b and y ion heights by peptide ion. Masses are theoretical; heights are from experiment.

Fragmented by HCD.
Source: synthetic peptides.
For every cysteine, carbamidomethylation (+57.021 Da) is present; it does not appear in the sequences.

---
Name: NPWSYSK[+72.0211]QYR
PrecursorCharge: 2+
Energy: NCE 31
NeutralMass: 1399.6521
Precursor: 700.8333
mz: [175.119, 212.103, 338.182, 377.198, 398.182, 458.730, 466.241, 485.214, 595.285, 613.777, 643.812, 666.357, 753.389, 916.452, 935.426, 1003.484, 1063.484, 1189.564]
ab: [51.6, 11.5, 12.3, 1.8, 27.7, 4.8, 16.7, 3.5, 3.5, 1.3, 12.5, 19.5, 45.4, 39.2, 2.3, 100.0, 1.4, 26.5]
assignment: ["y1", "b2", "y2", "y5²⁺", "b3", "y6²⁺", "y3", "b4", "y8²⁺", "b9²⁺", "y9²⁺", "y4", "y5", "y6", "b7", "y7", "b8", "y8"]

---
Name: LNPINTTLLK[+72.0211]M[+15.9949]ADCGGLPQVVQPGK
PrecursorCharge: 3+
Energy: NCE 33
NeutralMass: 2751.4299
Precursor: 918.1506
mz: [147.113, 204.134, 228.134, 301.187, 325.187, 426.751, 429.246, 438.271, 528.314, 552.314, 627.382, 852.494, 867.493, 980.578, 1022.599, 1079.621]
ab: [24.5, 19.5, 34.8, 100.0, 61.2, 28.6, 18.7, 10.1, 14.0, 30.2, 14.7, 74.5, 9.7, 6.0, 8.2, 11.7]
assignment: ["y1", "y2", "b2", "y3", "b3", "y8²⁺", "y4", "b4", "y5", "b5", "y6", "y8", "b8", "b9", "y10", "y11"]

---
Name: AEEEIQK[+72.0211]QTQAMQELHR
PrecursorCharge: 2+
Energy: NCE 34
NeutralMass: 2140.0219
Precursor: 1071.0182
mz: [175.119, 201.087, 312.178, 330.130, 425.262, 459.172, 554.305, 572.256, 682.363, 813.404, 841.936, 884.441, 900.431, 1012.499, 1028.490, 1113.547, 1241.606, 1441.722, 1569.780, 1682.864]
ab: [49.9, 44.7, 35.5, 34.2, 25.4, 76.0, 22.5, 20.0, 20.9, 48.9, 4.5, 59.0, 16.5, 41.8, 28.0, 100.0, 97.6, 87.2, 55.8, 6.3]
assignment: ["y1", "b2", "y2", "b3", "y3", "b4", "y4", "b5", "y5", "y6", "y13²⁺", "y7", "b7", "y8", "b8", "y9", "y10", "y11", "y12", "y13"]

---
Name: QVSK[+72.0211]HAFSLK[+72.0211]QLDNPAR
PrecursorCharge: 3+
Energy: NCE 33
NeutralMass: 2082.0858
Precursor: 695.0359
mz: [175.119, 228.134, 229.130, 246.156, 258.145, 315.166, 343.185, 343.209, 362.193, 435.727, 457.252, 479.243, 507.272, 572.279, 607.330, 635.843, 652.341, 685.363, 723.378, 756.414, 784.913, 813.421, 870.447, 928.487, 957.479, 1013.537, 1070.563, 1126.621, 1213.654, 1270.679, 1360.722, 1398.738, 1431.759, 1568.818]
ab: [26.5, 7.2, 2.2, 2.1, 2.0, 2.1, 1.0, 31.5, 1.2, 1.6, 70.8, 1.3, 7.4, 64.8, 4.5, 3.4, 5.8, 79.1, 7.2, 2.7, 4.6, 100.0, 12.1, 6.0, 9.5, 45.7, 44.4, 10.3, 15.9, 4.9, 6.8, 1.3, 5.3, 2.1]
assignment: ["y1", "b2", "y4²⁺", "y2", "b4²⁺", "b3", "y6²⁺", "y3", "b6²⁺", "b7²⁺", "y4", "b8²⁺", "y8²⁺", "y5", "y10²⁺", "b10²⁺", "b5", "y6", "b6", "b12²⁺", "y13²⁺", "y7", "b7", "y15²⁺", "b8", "y8", "b9", "y9", "y10", "b10", "y11", "b11", "y12", "y13"]

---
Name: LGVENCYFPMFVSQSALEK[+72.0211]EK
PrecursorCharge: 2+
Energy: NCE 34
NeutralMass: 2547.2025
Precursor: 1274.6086
mz: [147.113, 171.113, 270.181, 276.155, 476.271, 513.267, 605.314, 718.398, 789.435, 876.467, 1091.558, 1190.626, 1337.695, 1565.788, 1712.856]
ab: [22.2, 41.4, 33.6, 23.5, 93.1, 43.2, 59.5, 46.0, 49.8, 55.2, 85.8, 34.8, 42.4, 100.0, 32.4]
assignment: ["y1", "b2", "b3", "y2", "y3", "b5", "y4", "y5", "y6", "y7", "y9", "y10", "y11", "y13", "y14"]

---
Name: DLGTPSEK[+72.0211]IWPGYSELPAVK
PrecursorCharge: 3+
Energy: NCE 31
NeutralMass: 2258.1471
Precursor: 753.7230
mz: [147.113, 229.118, 286.140, 317.218, 372.219, 387.187, 414.271, 527.355, 530.787, 623.827, 648.827, 680.369, 900.431, 906.493, 936.991, 963.515, 1013.515, 1060.567, 1199.594, 1246.647, 1359.731]
ab: [37.9, 66.3, 70.5, 16.2, 3.6, 16.2, 100.0, 7.7, 55.4, 22.9, 4.6, 6.6, 14.0, 26.5, 13.7, 32.4, 45.4, 95.7, 11.0, 19.8, 8.1]
assignment: ["y1", "b2", "b3", "y3", "y7²⁺", "b4", "y4", "y5", "y10²⁺", "y11²⁺", "b11²⁺", "y12²⁺", "b8", "y8", "y16²⁺", "y9", "b9", "y10", "b10", "y11", "y12"]

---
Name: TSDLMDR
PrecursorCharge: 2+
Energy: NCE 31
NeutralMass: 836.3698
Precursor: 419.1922
mz: [175.119, 189.087, 267.639, 290.146, 304.114, 325.152, 368.668, 417.198, 421.186, 534.270, 548.238, 649.297, 736.329]
ab: [44.1, 32.7, 0.8, 13.7, 16.9, 0.6, 0.9, 1.2, 41.9, 55.6, 0.2, 100.0, 51.5]
assignment: ["y1", "b2", "y4²⁺", "y2", "b3", "y5²⁺", "y6²⁺", "b4", "y3", "y4", "b5", "y5", "y6"]

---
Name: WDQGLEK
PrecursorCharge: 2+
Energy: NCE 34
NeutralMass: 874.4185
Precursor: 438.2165
mz: [147.113, 276.155, 302.114, 345.177, 389.239, 446.261, 487.194, 574.320, 689.346]
ab: [50.6, 36.1, 12.1, 9.9, 12.7, 45.9, 1.8, 30.7, 100.0]
assignment: ["y1", "y2", "b2", "y6²⁺", "y3", "y4", "b4", "y5", "y6"]

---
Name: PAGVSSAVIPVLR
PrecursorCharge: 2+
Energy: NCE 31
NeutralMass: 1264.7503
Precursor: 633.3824
mz: [169.097, 175.119, 226.119, 288.203, 325.187, 387.271, 412.219, 484.324, 570.288, 597.408, 669.357, 696.477, 767.514, 782.441, 854.546, 879.493, 941.578, 1040.646, 1097.668, 1168.705]
ab: [46.8, 55.8, 67.5, 2.2, 38.3, 3.1, 12.0, 29.1, 5.7, 18.5, 6.0, 24.1, 16.0, 1.6, 34.3, 1.7, 100.0, 6.7, 45.4, 19.5]
assignment: ["b2", "y1", "b3", "y2", "b4", "y3", "b5", "y4", "b7", "y5", "b8", "y6", "y7", "b9", "y8", "b10", "y9", "y10", "y11", "y12"]

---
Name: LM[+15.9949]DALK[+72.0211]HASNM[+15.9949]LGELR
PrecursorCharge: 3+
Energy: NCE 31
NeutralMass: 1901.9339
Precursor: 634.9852
mz: [175.119, 209.126, 261.127, 288.203, 294.179, 376.154, 380.699, 447.191, 449.229, 474.267, 503.753, 572.282, 585.285, 587.351, 658.802, 672.340, 728.882, 743.855, 764.401, 821.914, 848.429, 864.918, 895.432, 935.461, 1006.499, 1143.557, 1316.597, 1343.674, 1486.703]
ab: [100.0, 19.1, 51.3, 78.8, 11.7, 19.5, 3.9, 37.5, 8.2, 41.3, 5.3, 36.0, 7.2, 53.9, 12.2, 38.7, 39.6, 9.9, 53.0, 52.2, 6.8, 15.8, 43.0, 48.2, 55.7, 38.1, 8.5, 7.9, 2.2]
assignment: ["y1", "y3²⁺", "b2", "y2", "y5²⁺", "b3", "b6²⁺", "b4", "b7²⁺", "y4", "y9²⁺", "y10²⁺", "b10²⁺", "y5", "b11²⁺", "y11²⁺", "y12²⁺", "b13²⁺", "y13²⁺", "y14²⁺", "y7", "b15²⁺", "y15²⁺", "y8", "y9", "y10", "b11", "y11", "b13"]

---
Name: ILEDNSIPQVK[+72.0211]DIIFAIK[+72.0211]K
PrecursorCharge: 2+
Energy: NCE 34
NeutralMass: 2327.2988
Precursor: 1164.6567
mz: [147.113, 227.175, 347.229, 460.313, 471.245, 531.350, 585.288, 672.320, 678.419, 791.503, 904.587, 1019.614, 1543.909]
ab: [24.1, 39.8, 57.1, 22.8, 20.0, 26.0, 14.3, 33.2, 57.9, 20.3, 16.5, 17.7, 100.0]
assignment: ["y1", "b2", "y2", "y3", "b4", "y4", "b5", "b6", "y5", "y6", "y7", "y8", "y12"]

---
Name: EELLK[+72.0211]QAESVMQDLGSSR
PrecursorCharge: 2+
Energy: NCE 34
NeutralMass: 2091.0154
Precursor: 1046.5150
mz: [175.119, 259.092, 262.151, 349.183, 372.177, 406.204, 485.261, 519.289, 634.315, 685.377, 762.374, 893.415, 992.483, 1079.515, 1208.558, 1279.595, 1407.653, 1573.741, 1607.769, 1720.853]
ab: [40.4, 65.6, 12.1, 8.9, 58.5, 27.7, 7.3, 73.5, 19.1, 8.1, 16.9, 51.9, 23.4, 72.3, 53.0, 100.0, 73.3, 10.4, 28.9, 7.5]
assignment: ["y1", "b2", "y2", "y3", "b3", "y4", "b4", "y5", "y6", "b5", "y7", "y8", "y9", "y10", "y11", "y12", "y13", "b13", "y14", "y15"]

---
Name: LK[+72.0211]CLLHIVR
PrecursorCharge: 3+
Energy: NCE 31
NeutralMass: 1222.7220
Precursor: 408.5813
mz: [175.119, 194.139, 262.669, 274.187, 314.207, 319.211, 375.753, 387.271, 455.768, 475.778, 524.330, 637.414, 750.498]
ab: [79.9, 1.5, 43.0, 31.2, 26.3, 13.4, 7.6, 69.4, 0.3, 100.0, 74.2, 49.1, 39.3]
assignment: ["y1", "y3²⁺", "y4²⁺", "y2", "b2", "y5²⁺", "y6²⁺", "y3", "y7²⁺", "b7²⁺", "y4", "y5", "y6"]